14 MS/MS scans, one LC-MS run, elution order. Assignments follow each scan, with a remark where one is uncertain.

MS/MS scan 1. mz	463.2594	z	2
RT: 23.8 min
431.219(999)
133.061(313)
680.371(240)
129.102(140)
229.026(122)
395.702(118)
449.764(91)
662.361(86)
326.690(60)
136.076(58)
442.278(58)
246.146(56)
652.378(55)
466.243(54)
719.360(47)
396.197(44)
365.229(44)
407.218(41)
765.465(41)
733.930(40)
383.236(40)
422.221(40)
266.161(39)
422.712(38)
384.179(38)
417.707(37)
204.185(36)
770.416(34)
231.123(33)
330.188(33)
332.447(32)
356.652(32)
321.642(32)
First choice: KHVDSIIN (very likely, 85%)
Precursor error: +1.5 ppm | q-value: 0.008 | Protein: MAP7 domain-containing protein 1 (MAP7D1, Q3KQU3) | Location: 260-267 | Organism: Homo sapiens
Peak annotations: y1 = 133.06 | y2 = 246.15 | b2 = 266.16 | b3 = 365.23 | b6 = 680.37 | b6-H2O = 662.36 | a6 = 652.38

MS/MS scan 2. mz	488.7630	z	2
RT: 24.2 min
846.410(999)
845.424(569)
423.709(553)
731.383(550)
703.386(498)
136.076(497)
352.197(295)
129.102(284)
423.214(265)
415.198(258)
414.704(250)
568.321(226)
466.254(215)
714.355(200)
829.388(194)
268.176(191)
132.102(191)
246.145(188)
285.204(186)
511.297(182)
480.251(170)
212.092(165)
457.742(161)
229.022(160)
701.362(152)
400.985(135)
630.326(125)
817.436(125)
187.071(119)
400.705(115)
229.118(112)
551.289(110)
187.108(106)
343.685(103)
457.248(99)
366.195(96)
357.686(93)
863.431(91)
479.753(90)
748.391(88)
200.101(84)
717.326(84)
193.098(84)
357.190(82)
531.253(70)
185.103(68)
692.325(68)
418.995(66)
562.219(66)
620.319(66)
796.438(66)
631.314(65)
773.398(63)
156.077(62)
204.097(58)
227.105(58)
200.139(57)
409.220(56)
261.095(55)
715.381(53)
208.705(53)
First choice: KRPEGYNL (very likely, 90%)
Precursor error: -2.4 ppm | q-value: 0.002
Peak annotations: y1 = 132.10 | y2 = 246.15 | y6 = 692.33 | b2 = 285.20 | b4 = 511.30 | b5 = 568.32 | b6 = 731.38 | b6^2+ = 366.20 | b7 = 845.42 | b7^2+ = 423.21 | y2-NH3 = 229.12 | b2-NH3 = 268.18 | b5-NH3 = 551.29 | b6-NH3 = 714.36 | b6-H2O^2+ = 357.19 | b6-NH3^2+ = 357.69 | b7-NH3^2+ = 414.70 | a6 = 703.39 | a7 = 817.44 | p-NH3^2+ = 480.25 | int. EG = 187.07 | int. PE = 227.11 | Y immonium = 136.08

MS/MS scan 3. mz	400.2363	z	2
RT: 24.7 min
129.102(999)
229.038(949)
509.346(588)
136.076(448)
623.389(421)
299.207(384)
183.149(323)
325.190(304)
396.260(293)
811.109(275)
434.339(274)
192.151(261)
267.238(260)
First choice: KAVPLNAS (very likely, 90%)
Precursor error: -2.4 ppm | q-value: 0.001 | Protein: Vesicle-associated membrane protein-associated protein A (VAPA, Q9P0L0) | Location: 146-153 | Organism: Homo sapiens
Peak annotations: b3 = 299.21 | b4 = 396.26 | b5 = 509.35 | b6 = 623.39

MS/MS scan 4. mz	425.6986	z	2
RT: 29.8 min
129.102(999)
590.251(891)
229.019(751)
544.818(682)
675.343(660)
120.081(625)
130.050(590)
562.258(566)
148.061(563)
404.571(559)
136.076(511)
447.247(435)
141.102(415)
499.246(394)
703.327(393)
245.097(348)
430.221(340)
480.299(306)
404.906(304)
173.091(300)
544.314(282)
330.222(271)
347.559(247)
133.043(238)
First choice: unidentified

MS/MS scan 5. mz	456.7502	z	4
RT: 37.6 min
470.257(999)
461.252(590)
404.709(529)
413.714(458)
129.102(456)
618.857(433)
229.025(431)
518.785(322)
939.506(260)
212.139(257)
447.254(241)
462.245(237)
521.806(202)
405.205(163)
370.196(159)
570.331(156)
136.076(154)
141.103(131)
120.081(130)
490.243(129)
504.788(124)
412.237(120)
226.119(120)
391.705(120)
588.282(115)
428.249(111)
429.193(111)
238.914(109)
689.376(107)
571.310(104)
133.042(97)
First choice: KAVEC[+57.0215]PPPRTTARLLD (very likely, 90%)
Precursor error: -0.4 ppm | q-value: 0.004 | Protein: Lysine--tRNA ligase (KARS1, Q15046) | Location: 430-445 | Organism: Homo sapiens
Peak annotations: y9^2+ = 521.81 | y10^2+ = 570.33 | y11^2+ = 618.86 | b4 = 428.25 | b5 = 588.28 | b3-H2O^2+ = 141.10 | C(cam) immonium = 133.04

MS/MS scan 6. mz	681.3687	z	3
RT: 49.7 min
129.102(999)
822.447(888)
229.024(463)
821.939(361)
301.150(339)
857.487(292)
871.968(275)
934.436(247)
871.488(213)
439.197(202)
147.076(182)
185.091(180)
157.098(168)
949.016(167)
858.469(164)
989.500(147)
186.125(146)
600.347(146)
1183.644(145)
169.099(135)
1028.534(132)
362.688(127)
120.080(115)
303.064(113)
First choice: KLFVSRHSARFSPEVPGQ (toss-up, 60%)
Peak annotations: y1 = 147.08 | y3 = 301.15 | b14^2+ = 821.94 | b15^2+ = 871.49 | b3-H2O^2+ = 186.13 | F immonium = 120.08

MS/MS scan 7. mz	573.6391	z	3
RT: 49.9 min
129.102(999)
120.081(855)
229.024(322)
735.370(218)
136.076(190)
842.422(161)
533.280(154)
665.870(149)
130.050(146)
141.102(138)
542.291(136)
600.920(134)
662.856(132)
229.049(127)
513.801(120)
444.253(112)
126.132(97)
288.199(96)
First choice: not identified

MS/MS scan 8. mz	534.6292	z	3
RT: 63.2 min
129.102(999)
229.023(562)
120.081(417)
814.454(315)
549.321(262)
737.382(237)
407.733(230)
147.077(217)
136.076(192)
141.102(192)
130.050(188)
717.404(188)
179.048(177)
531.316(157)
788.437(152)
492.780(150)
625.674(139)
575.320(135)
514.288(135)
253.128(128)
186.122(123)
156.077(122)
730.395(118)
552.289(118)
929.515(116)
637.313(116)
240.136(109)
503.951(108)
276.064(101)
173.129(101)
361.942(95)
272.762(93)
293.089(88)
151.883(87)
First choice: KGLFEVNPWKREV (near certain, 98%)
Precursor error: -4.2 ppm | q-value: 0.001 | Protein: Adipocyte plasma membrane-associated protein (APMAP, Q9HDC9) | Location: 170-182 | Organism: Homo sapiens
Peak annotations: y4 = 531.32 | y5 = 717.40 | y6 = 814.45 | y6^2+ = 407.73 | y8^2+ = 514.29 | y12^2+ = 737.38 | b2 = 186.12 | b5 = 575.32 | b7 = 788.44 | b3-H2O^2+ = 141.10 | F immonium = 120.08

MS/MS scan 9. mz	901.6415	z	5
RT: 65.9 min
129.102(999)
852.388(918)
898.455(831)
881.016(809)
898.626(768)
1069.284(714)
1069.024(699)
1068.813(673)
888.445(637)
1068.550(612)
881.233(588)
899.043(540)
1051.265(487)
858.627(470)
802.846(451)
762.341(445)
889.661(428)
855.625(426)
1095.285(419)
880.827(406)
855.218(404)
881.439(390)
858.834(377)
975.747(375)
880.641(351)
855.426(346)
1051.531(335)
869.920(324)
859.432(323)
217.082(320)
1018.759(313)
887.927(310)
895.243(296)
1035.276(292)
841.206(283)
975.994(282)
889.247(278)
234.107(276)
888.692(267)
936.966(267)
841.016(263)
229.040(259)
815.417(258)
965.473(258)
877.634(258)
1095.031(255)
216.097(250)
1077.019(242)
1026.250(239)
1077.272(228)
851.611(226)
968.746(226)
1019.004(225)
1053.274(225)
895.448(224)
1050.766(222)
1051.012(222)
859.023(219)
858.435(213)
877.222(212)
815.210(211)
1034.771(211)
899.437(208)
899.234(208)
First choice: unidentified

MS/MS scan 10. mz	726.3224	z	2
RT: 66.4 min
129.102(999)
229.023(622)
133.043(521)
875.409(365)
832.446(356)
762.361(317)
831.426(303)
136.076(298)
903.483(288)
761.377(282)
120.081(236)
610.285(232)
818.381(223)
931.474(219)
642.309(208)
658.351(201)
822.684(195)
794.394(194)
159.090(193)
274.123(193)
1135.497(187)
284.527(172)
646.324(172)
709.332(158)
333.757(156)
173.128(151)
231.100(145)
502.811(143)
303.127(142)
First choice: unknown

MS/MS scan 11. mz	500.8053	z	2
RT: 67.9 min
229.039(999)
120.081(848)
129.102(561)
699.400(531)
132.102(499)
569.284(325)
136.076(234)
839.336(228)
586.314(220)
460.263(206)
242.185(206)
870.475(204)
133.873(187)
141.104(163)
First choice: KLTENLVAL (very likely, 90%)
Precursor error: -0.4 ppm | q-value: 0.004
Peak annotations: y1 = 132.10 | b2 = 242.19 | b5 = 586.31 | b6 = 699.40 | b5-NH3 = 569.28

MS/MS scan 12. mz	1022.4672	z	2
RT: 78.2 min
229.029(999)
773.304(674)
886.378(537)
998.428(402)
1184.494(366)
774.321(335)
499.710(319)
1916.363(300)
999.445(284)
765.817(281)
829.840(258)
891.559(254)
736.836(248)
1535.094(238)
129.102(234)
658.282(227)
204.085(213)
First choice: KDDANNDPQWSEEQLIAA (toss-up, 60%)
Peak annotations: b6 = 658.28 | b7 = 773.30 | b9 = 998.43 | b9^2+ = 499.71 | b10 = 1184.49

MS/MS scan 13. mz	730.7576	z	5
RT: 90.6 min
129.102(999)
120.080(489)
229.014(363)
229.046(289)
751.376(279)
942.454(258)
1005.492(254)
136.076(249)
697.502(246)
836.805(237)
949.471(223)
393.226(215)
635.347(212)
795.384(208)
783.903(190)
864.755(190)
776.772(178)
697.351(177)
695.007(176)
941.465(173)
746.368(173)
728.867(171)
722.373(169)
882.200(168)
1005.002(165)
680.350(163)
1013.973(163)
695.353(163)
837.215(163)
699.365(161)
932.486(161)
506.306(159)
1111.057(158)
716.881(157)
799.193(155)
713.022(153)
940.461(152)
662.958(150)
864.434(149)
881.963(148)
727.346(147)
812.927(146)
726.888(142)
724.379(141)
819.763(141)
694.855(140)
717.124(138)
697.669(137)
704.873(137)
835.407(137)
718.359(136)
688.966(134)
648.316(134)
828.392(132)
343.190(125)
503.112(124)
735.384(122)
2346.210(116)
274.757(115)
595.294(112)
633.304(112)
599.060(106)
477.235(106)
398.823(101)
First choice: KNYNQPSEVTDRYDLGQVIKTEEFC[+57.0215]EIFRA (toss-up, 60%)
Peak annotations: y3 = 393.23 | y4 = 506.31 | y5 = 635.35 | y6 = 795.38 | y7 = 942.45 | y11^3+ = 477.24 | b5 = 648.32 | b19^2+ = 1111.06 | p-NH3^5+ = 727.35 | F immonium = 120.08 | Y immonium = 136.08

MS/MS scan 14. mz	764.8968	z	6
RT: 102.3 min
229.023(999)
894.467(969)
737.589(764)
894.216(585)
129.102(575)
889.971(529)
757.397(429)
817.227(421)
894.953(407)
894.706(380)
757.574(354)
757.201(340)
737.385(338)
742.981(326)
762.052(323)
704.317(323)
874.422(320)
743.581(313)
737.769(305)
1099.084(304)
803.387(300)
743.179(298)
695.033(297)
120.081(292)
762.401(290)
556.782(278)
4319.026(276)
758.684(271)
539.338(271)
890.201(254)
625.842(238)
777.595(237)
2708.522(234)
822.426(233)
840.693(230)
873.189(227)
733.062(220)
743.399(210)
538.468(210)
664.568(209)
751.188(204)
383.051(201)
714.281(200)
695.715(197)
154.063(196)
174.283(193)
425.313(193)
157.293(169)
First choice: none found

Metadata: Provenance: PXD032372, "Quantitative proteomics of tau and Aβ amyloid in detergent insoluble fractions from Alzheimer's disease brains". Sample species: Homo sapiens. Sample details: material: frontal cortex; clinical group: Alzheimer's disease. Cleaved with Lys-N. These are HCD spectra acquired on Orbitrap Eclipse.